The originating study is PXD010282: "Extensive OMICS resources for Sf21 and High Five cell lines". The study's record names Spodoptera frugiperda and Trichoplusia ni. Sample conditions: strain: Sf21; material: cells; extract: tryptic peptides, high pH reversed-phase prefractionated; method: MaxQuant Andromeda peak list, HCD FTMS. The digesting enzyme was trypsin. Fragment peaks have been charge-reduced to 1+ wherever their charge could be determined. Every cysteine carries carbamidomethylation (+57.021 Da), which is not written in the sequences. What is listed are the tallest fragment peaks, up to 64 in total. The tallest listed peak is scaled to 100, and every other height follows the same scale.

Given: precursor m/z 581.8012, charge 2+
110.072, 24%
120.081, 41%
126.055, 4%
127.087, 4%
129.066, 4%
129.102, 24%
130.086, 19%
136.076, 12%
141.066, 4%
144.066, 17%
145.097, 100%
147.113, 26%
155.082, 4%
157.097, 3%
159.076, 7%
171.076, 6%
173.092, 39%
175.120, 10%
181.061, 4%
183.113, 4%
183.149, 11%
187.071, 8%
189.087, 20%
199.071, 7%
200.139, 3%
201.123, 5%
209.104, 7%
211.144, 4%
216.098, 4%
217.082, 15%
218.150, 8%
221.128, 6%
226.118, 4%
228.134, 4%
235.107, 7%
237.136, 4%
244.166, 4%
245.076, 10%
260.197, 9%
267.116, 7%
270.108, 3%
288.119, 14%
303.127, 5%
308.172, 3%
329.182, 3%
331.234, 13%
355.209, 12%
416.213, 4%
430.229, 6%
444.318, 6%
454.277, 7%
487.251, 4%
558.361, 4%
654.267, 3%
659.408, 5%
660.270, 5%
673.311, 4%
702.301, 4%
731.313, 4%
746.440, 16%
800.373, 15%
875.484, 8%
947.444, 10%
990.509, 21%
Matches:
1) TADESTNLALK | 0.99
Formula: C48H83N13O20 | Mass error: +0.1 ppm | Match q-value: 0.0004 | Observed mass: 1161.588 Da | Residues the ladder does not order: T1-A2
Explained peaks: 145.097 a2; 173.092 b2; 147.113 y1; 129.102 y1-18; 990.509 y9; 189.087 internal-ST; 130.086 y1-17; 746.440 y7; 217.082 internal-ES; 288.119 b3; 331.234 y3; 245.076 internal-DE; 260.197 y2; 187.071 internal-AD; 875.484 y8; 199.071 internal-ES-18; 159.076 internal-AD-28; 171.076 internal-ST-18; 444.318 y4; 659.408 y6; 303.127 internal-STN; 216.098 internal-TN; 558.361 y5; 155.082 b2-18; 416.213 internal-STNL; 228.134 internal-NL; 329.182 internal-TNL; 200.139 internal-NL-28; 270.108 b3-18